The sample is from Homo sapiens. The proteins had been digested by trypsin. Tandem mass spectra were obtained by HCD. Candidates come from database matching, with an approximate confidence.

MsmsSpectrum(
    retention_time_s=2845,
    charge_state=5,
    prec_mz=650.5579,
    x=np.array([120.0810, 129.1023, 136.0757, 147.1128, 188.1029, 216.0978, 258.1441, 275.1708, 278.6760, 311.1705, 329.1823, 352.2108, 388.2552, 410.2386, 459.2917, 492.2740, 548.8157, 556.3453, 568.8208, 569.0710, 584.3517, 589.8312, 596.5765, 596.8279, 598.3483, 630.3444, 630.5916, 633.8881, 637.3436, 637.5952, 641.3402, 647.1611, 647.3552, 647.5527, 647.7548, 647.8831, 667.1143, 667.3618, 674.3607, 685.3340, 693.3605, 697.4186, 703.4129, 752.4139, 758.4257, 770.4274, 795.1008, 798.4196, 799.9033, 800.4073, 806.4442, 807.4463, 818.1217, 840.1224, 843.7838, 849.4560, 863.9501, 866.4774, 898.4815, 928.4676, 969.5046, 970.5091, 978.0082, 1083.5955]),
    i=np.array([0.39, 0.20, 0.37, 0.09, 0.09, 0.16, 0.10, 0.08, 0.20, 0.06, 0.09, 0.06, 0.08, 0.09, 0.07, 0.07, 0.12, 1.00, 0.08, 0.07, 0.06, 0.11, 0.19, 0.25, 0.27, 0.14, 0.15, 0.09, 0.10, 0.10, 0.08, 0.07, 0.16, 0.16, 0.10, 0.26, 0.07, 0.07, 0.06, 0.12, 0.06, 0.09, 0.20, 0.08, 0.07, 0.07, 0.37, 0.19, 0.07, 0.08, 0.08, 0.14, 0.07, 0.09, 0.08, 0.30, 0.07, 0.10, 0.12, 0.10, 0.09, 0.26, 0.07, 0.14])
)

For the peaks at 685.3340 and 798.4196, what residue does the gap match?
The observed gap, 113.0856, agrees with the residue mass of leucine or isoleucine (L/I), 113.0841.

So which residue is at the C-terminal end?
Lysine, i.e. K.

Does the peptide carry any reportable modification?
No, there is none to report.

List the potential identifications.
#1 VRNSNNLKGIVVVEKTRMSEQYFPALQK 99%

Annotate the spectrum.
m/z 147.11: y1+
m/z 275.17: y2+
m/z 388.26: y3+
m/z 459.29: y4+
m/z 556.35: y5+
m/z 278.68: y5++
m/z 703.41: y6+
m/z 352.21: y6++
m/z 866.48: y7+
m/z 799.90: y13++
m/z 863.95: y14++
m/z 928.47: y15++
m/z 978.01: y16++
m/z 685.33: b6+
m/z 798.42: b7+
m/z 492.27: b9++
m/z 548.82: b10++
m/z 598.35: b11++
m/z 647.88: b12++
m/z 697.42: b13++
m/z 752.41: b20+++
m/z 795.10: b21+++
m/z 849.46: b22+++
m/z 898.48: b23+++
m/z 129.10: y1-H2O+
m/z 258.14: y2-NH3+
m/z 120.08: b2-NH3++
m/z 589.83: b11-NH3++
m/z 770.43: a7+
m/z 1083.60: precursor+++
m/z 410.24: int PALQ
m/z 136.08: Imm-Y
m/z 800.41: y13++ iso1

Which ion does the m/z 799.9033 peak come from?
m/z 799.9033 is identified as y13++, representing the last 13 residues (TRMSEQYFPALQK), charge 2+.

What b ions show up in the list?
b6, b7, b9, b10, b11, b12, b13, b20, b21, b22 and b23.

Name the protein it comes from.
Fanconi anemia core complex-associated protein 24 (FAAP24, Q9BTP7), residues 79 to 106.